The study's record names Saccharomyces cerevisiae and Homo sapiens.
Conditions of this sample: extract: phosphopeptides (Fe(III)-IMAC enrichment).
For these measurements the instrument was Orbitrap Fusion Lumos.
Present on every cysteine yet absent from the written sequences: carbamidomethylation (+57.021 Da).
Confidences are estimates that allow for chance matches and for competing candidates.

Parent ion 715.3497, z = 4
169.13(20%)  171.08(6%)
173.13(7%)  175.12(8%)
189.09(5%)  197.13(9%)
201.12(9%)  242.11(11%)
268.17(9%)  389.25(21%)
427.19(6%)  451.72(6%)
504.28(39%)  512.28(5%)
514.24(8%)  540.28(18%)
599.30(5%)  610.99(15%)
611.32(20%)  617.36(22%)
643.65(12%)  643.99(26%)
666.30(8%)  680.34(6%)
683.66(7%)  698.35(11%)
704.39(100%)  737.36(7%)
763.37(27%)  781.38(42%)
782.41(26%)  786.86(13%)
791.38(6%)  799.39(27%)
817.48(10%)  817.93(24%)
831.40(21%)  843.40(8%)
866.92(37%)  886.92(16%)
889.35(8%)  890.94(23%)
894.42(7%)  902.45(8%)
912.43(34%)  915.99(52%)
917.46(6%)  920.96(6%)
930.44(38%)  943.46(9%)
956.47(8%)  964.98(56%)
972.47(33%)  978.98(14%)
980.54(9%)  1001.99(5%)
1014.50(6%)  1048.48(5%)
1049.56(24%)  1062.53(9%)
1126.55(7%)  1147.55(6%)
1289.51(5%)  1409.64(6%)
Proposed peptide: STTHIASTMPVAGNQSKS[Phospho]YISLDTLR
P(correct): 95%
Could also be: STTHIASTMPVAGNQS[Phospho]KSYISLDTLR (5%)
These differ only in where the modification sits.
Formula: C118H197N34O44PS | Calculated monoisotopic mass: 2857.3681 Da | Intensity explained: 79% | Bond coverage: 17 of 25 | Precursor neutral mass: 2857.370 Da | Stretches of unproven order: S1-T2, T3-H4, A6-S7, G13-K17, T24-L25
Identified fragments (first sequence): internal PV-CO = 169.13, b2-H2O = 171.08, internal IS-CO = 173.13, y1 = 175.12, b2 = 189.09, internal PV = 197.13, internal IS = 201.12, internal PVA = 268.17, y3 = 389.25, b4 = 427.19, y4 = 504.28, a5 = 512.28, b10^2 = 514.24, b5 = 540.28, b12^2 = 599.30, y5 = 617.36, y17^3 = 643.65, y17^3 isotope = 643.99, b7-H2O = 680.34, b7 = 698.35, y6 = 704.39, y12-NH3^2 = 737.36, b8-H2O = 781.38, y14-H3PO4^2 = 782.41, b8 = 799.39, y7 = 817.48, y15-H3PO4^2 = 817.93, y14^2 = 831.40, y15^2 = 866.92, b18-H3PO4^2 = 890.94, a9 = 902.45, b9-H2O = 912.43, y17-H3PO4^2 = 915.99, b9 = 930.44, y17-NH3^2 = 956.47, y17^2 = 964.98, b19-H3PO4^2 = 972.47, y8 = 980.54, y9-H3PO4 = 1049.56, b11 = 1126.55, y9 = 1147.55